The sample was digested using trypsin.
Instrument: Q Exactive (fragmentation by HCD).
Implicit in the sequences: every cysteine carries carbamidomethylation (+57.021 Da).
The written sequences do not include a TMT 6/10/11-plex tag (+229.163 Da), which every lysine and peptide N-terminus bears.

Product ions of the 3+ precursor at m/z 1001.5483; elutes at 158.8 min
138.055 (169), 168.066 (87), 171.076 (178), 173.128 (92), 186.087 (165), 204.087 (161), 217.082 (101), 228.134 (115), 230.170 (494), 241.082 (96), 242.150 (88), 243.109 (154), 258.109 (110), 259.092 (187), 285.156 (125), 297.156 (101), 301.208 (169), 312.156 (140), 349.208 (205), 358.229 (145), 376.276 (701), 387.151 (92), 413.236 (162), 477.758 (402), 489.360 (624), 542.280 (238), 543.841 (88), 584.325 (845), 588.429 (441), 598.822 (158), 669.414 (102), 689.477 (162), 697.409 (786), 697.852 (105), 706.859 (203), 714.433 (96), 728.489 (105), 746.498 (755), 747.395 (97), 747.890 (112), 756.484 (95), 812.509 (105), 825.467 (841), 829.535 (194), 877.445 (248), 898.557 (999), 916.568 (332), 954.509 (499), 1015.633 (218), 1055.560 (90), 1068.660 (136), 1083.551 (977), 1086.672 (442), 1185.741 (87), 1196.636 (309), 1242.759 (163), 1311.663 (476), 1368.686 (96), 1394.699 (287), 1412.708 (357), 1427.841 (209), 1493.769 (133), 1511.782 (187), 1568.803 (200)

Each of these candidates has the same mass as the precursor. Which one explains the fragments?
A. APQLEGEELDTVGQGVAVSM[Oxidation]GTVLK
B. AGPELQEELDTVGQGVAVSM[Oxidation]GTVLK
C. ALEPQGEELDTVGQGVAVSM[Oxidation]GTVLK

B, which is AGPELQEELDTVGQGVAVSM[Oxidation]GTVLK. b and y ions matched in the spectrum: 14 for A, 17 for B and 14 for C.

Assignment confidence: fairly high
Interpreted peaks:
- int(GQ), 186.09
- int(DT), 217.08
- int(GVA), 228.13
- cleaved tag, 230.17
- int(EE-H2O), 241.08
- int(LQ), 242.15
- int(GQG), 243.11
- int(QE), 258.11
- int(EE), 259.09
- int(VGQ), 285.16
- b1, 301.21
- b2, 358.23
- y1, 376.28
- int(QEE), 387.15
- y2, 489.36
- b4, 584.33
- y3, 588.43
- a5, 669.41
- y4, 689.48
- b5, 697.41
- y5-H2O, 728.49
- y5, 746.50
- b6, 825.47
- y6-CH4SO, 829.54
- y7-CH4SO, 916.57
- b7, 954.51
- y8-CH4SO, 1015.63
- a8, 1055.56
- b8, 1083.55
- y9-CH4SO, 1086.67
- y10-CH4SO, 1185.74
- b9, 1196.64
- y11-CH4SO, 1242.76
- b10, 1311.66
- b11-H2O, 1394.70
- b11, 1412.71
- y13-CH4SO, 1427.84
- b12-H2O, 1493.77
- b12, 1511.78
- b13, 1568.80